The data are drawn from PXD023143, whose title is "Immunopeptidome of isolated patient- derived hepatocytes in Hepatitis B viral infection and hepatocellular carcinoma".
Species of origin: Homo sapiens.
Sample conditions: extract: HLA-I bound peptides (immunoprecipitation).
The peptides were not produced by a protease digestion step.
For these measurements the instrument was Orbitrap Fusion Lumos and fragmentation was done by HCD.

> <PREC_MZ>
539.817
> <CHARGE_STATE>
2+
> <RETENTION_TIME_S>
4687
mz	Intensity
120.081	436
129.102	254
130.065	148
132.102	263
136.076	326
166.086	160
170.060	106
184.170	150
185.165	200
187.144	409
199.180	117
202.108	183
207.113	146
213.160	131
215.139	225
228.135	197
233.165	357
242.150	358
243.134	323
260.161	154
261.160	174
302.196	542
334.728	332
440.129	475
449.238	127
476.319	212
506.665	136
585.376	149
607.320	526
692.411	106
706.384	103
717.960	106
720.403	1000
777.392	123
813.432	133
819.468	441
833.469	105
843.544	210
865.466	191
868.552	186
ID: HQIDLIVQL
Confidence in the match: strong
Runners-up: LHELNVLQL [very weak]
The evidence is split between these peptides.
Elemental formula: C49H83N13O14; Bond coverage: 4 of 8; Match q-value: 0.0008; Protein: Cyclin-dependent kinase 10 (CDK10, Q15131); Measured neutral mass: 1077.619 Da
Annotation for the first candidate: 132.10 y1; 242.15 y2-H2O; 243.13 y2-NH3; 260.16 y2; 607.32 b5; 692.41 a6; 720.40 b6; 819.47 b7